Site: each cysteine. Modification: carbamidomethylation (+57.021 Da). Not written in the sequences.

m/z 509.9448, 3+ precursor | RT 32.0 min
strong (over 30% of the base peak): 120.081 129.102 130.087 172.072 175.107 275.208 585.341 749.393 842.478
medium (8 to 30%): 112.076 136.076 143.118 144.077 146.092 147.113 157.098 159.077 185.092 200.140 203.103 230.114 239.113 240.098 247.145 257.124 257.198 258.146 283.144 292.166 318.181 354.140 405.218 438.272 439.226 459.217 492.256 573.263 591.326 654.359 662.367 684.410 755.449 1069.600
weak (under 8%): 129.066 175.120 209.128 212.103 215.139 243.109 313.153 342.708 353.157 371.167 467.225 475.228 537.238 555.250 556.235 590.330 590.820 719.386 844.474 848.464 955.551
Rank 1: TTQQNISAVFYKK (99%)
PTMs: none; Formula: C69H110N18O21; Cleavages seen: 10 of 12; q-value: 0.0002; Observed mass: 1526.813 Da; Order not shown by the fragments: none
Ion assignments: 147.11 [y_1]; 275.21 [y_2]; 438.27 [y_3]; 585.34 [y_4]; 684.41 [y_5]; 342.71 [y_5(2+)]; 755.45 [y_6]; 842.48 [y_7]; 955.55 [y_8]; 1069.60 [y_9]; 203.10 [b_2]; 459.22 [b_4]; 573.26 [b_5]; 129.10 [y_1-H2O]; 130.09 [y_1-NH3]; 257.20 [y_2-H2O]; 590.33 [y_10-H2O(2+)]; 590.82 [y_10-NH3(2+)]; 654.36 [y_11-H2O(2+)]; 185.09 [b_2-H2O]; 313.15 [b_3-H2O]; 555.25 [b_5-H2O]; 556.24 [b_5-NH3]; 175.11 [a_2]; 159.08 [internal-SA]; 212.10 [internal-TQ-H2O]; 230.11 [internal-TQ]; 243.11 [internal-QN]; 247.15 [internal-VF]; 257.12 [internal-QQ]; 258.15 [internal-SAV]; 292.17 [internal-YK]; 318.18 [internal-AVF]; 371.17 [internal-QQN]; 120.08 [immonium F]; 136.08 [immonium Y]

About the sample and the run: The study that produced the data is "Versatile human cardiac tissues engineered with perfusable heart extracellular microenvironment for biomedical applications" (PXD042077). The sample derives from Sus scrofa domesticus. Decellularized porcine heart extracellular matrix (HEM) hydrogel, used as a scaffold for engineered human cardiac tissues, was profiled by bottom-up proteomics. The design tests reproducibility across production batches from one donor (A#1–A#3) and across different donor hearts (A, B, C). The sample was digested using trypsin. Which instrument and fragmentation? Q Exactive HF and HCD.